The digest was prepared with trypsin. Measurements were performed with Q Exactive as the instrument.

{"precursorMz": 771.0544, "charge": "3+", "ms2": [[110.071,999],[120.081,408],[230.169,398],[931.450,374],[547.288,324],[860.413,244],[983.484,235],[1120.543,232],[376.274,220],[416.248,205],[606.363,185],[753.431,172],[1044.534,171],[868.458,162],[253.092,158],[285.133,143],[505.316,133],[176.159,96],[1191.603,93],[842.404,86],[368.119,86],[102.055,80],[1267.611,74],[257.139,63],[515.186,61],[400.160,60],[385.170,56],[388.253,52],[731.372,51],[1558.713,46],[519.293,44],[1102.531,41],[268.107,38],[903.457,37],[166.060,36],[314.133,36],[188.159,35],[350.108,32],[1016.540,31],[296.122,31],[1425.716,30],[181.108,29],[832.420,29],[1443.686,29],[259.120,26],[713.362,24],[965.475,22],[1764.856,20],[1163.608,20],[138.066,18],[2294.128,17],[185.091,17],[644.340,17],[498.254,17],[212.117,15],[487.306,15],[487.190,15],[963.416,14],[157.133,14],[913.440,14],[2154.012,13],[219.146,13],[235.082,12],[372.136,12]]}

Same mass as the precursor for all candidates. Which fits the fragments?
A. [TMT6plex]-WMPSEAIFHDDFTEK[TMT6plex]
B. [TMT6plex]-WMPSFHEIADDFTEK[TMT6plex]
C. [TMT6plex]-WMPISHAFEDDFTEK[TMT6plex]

Pick A, [TMT6plex]-WMPSEAIFHDDFTEK[TMT6plex].

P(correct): 0.99
Fragment assignments: 110.071: imm. H, 120.081: imm. F, 230.169: intact tag, 931.450: b(6), 547.288: b(2), 860.413: b(5), 983.484: y(6), 1120.543: y(7), 376.274: y(1), 416.248: b(1), 606.363: y(3), 753.431: y(4), 1044.534: b(7), 868.458: y(5), 253.092: int(HD), 285.133: int(FH), 505.316: y(2), 1191.603: b(8), 842.404: b(5)-H2O, 368.119: int(HDD), 102.055: imm. E, 1267.611: y(8), 257.139: int(FH-CO), 515.186: int(FHDD), 400.160: int(FHD), 385.170: int(PSEA), 388.253: a(1), 731.372: b(4), 1558.713: b(11), 519.293: a(2), 1102.531: y(7)-H2O, 903.457: a(6), 314.133: int(PSE), 1016.540: a(7), 296.122: int(PSE-H2O), 832.420: a(5), 1443.686: b(10), 713.362: b(4)-H2O, 965.475: y(6)-H2O, 1764.856: y(13), 1163.608: a(8), 185.091: int(PS), 644.340: b(3), 498.254: int(PSEAI), 487.306: y(2)-H2O, 913.440: b(6)-H2O